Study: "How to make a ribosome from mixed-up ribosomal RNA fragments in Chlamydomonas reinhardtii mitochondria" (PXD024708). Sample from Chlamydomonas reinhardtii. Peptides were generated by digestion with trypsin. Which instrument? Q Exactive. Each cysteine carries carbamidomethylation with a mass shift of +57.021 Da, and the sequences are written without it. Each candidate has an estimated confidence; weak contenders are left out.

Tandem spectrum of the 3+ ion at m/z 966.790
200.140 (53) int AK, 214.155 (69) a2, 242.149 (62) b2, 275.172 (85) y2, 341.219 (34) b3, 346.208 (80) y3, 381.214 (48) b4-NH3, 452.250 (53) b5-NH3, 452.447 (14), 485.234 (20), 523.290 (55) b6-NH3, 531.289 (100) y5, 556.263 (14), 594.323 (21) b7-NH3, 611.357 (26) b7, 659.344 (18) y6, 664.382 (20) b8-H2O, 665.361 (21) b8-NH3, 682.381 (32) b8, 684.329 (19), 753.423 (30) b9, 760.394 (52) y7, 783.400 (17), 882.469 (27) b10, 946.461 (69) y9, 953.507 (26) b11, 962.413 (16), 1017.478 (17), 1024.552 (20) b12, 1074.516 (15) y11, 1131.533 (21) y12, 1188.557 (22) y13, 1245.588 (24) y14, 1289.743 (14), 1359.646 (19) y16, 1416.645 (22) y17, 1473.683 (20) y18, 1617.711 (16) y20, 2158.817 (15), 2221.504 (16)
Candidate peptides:
#1 QLVGAAAAAEAAAADGSGGGGGGGGAGETQGQAKQ | 99%
Modified residues: none | Theoretical neutral mass: 2897.3500 Da | Backbone bonds with an ion: 22 of 34 | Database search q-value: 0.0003 | Order not shown by the fragments: Q1-L2, G4-A7, A13-D15, G16-S17, G25-A26, G27-E28, G31-Q32, K34-Q35